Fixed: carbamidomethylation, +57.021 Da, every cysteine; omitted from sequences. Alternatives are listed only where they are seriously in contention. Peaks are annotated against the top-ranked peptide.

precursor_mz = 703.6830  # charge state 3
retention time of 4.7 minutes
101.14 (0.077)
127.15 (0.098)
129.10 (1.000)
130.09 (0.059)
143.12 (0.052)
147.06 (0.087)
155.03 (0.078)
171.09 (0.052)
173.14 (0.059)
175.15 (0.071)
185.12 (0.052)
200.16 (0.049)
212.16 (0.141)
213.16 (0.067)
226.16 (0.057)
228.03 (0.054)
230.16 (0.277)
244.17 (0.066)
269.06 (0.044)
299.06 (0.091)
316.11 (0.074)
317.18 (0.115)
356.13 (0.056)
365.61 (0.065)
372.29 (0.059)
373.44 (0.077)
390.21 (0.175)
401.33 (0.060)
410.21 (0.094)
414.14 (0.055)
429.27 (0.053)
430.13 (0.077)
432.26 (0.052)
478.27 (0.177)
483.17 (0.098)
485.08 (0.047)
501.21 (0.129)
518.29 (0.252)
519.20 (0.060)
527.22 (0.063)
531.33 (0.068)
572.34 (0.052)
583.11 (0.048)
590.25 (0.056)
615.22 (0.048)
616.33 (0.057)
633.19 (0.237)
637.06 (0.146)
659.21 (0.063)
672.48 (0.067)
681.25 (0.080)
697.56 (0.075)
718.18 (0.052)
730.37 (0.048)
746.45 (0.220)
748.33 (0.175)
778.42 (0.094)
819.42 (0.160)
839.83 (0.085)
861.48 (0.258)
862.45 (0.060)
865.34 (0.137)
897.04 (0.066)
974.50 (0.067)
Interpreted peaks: 147.06 -> y1 +K | 390.21 -> y3 +NE | 518.29 -> y4 +K | 633.19 -> y5 +D | 746.45 -> y6 +I | 861.48 -> y7 +D | 974.50 -> y8 +L | 478.27 -> y13+++ | 839.83 -> y16++ +SGT | 897.04 -> y17++ +D | 230.16 -> b2 +TK | 317.18 -> b3 +S | 432.26 -> b4 +D | 748.33 -> b8 | 819.42 -> b9 +A | 410.21 -> b9++ | 129.10 -> y1-H2O | 372.29 -> y3-H2O | 637.06 -> y11-H2O++ | 212.16 -> b2-H2O | 501.21 -> b5-H2O | 862.45 -> y7 isotope
Proposed peptide: TKSDSGTAAQTSLDIDKNEK [confident, 99%]
Mods: none; Monoisotopic mass: 2108.0233 Da; Error: +1.8 ppm; Backbone bonds with an ion: 13 of 19; Measured neutral mass: 2108.027 Da

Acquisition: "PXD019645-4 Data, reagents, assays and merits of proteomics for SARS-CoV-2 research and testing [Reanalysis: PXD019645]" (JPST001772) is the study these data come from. Cell lysates digested, fractionated, analysed by LC-MS/MS on an Orbitrap Fusion Lumos. Cleavage enzyme: trypsin. The peptides were measured on Orbitrap Fusion Lumos. Fragments were measured at unit resolution, so match them within 0.5 m/z.